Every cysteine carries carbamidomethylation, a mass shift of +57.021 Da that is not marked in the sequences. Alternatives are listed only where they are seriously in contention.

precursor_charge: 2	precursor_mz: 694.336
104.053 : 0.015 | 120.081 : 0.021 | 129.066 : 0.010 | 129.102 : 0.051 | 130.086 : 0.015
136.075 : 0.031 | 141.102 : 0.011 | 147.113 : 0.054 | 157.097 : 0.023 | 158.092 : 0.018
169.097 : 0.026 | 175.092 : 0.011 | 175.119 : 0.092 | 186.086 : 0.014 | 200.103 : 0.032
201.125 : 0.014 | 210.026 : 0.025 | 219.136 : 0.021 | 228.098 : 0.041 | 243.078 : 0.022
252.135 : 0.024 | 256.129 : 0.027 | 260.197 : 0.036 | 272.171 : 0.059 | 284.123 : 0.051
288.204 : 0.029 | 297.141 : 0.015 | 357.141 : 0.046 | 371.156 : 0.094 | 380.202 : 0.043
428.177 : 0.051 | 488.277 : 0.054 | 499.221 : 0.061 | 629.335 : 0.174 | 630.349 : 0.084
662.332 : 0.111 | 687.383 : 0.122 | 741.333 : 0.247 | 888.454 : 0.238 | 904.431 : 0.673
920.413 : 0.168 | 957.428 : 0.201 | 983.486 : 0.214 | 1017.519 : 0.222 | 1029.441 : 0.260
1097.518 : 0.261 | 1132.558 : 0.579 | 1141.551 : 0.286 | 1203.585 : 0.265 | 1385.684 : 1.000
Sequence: SPADIGTEELAER
Chance of being right: 0.99
Modifications: none; Share of listed intensity explained: 33%; Backbone bonds with an ion: 5 of 12; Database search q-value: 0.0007; Protein match: Uncharacterized protein (CHLRE_03g206850v5, A8IX72); Protein positions: 156-168; Protein's organism: Chlamydomonas reinhardtii; Precursor neutral mass: 1386.657 Da
Peak annotations: 175.12 (y1), 904.43 (y8), 1017.52 (y9), 1132.56 (y10), 1203.59 (y11), 256.13 (b3), 371.16 (b4), 158.09 (y1-NH3), 157.10 (a2), 284.12 (internal PAD)

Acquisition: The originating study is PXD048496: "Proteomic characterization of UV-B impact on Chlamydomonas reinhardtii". Organism: Chlamydomonas reinhardtii. Sample details: material: cells, membrane-enriched pellet; treatment: UV-B; time: 16 h; medium: High Salt Medium. The peptides come from proteins digested with trypsin. MS instrument: Q Exactive HF.